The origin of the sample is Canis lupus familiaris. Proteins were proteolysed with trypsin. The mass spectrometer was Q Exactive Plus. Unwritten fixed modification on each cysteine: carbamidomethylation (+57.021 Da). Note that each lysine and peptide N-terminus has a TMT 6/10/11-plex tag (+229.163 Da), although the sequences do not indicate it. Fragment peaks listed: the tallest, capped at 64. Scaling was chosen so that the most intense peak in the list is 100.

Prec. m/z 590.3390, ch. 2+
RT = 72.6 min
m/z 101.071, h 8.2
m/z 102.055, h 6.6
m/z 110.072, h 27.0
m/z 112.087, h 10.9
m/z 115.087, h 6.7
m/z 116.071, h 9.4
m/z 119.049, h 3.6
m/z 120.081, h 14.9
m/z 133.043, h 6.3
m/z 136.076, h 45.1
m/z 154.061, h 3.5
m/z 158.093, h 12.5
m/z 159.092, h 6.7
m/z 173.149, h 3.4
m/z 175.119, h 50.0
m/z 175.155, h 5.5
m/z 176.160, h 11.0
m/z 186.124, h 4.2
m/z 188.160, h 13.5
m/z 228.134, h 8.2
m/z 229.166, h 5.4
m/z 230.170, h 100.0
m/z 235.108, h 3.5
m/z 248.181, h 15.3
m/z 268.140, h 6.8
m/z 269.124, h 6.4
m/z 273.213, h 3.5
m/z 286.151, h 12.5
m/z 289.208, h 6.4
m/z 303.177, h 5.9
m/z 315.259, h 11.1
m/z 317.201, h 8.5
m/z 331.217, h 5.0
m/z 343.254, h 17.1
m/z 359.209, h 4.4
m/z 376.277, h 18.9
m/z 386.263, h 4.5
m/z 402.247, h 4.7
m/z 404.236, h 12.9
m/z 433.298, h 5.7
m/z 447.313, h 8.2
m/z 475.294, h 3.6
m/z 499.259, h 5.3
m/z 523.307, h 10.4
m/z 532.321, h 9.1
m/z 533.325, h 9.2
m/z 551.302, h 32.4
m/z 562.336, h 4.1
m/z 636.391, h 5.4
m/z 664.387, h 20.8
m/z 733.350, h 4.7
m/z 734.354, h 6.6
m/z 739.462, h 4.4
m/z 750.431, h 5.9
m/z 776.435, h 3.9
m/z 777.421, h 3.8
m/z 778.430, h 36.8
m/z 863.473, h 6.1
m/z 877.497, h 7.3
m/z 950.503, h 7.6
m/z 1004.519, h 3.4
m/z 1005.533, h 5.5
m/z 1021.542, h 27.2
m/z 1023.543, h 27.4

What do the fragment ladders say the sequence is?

Precursor neutral mass is 1178.663 Da (m/z 590.3390, charge state 2+).

y series (read from the C-terminus; start 19.018, water plus a proton):
y1 175.119: +156.101 = R
y2 303.177: +128.058 = Q
y3 402.247: +99.070 = V
y? 776.435: +374.188 = residues left unassigned
y? 863.473: +87.038 = S
Taking the last y ion from MH+ leaves 316.20 = S with the terminal +229.16

b series read N-terminus first; origin at a proton (1.007):
b1 317.201: +316.194 = S with the terminal +229.16
b2 404.236: +87.035 = S
b3 551.302: +147.066 = F
b4 664.387: +113.085 = L/I
b5 778.430: +114.043 = N
b6 877.497: +99.067 = V
Between the last b ion and the whole peptide (MH+ - H2O): 284.16 = a gap consistent with Q + R

The peptide that matches is SSFLNVQR, with a calculated mass of 1178.661 Da. The ladders do not distinguish L from I.

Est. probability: 99%
Fragment matches: 101.071 (immonium Q) | 112.087 (immonium R-NH3) | 120.081 (immonium F) | 158.093 (y(1)-NH3) | 175.119 (y(1)) | 230.170 (whole tag) | 286.151 (y(2)-NH3) | 289.208 (a(1)) | 303.177 (y(2)) | 317.201 (b(1)) | 402.247 (y(3)) | 404.236 (b(2)) | 499.259 (y(4)-NH3) | 523.307 (a(3)) | 551.302 (b(3)) | 636.391 (a(4)) | 664.387 (b(4)) | 750.431 (a(5)) | 776.435 (y(6)) | 778.430 (b(5)) | 863.473 (y(7)) | 877.497 (b(6))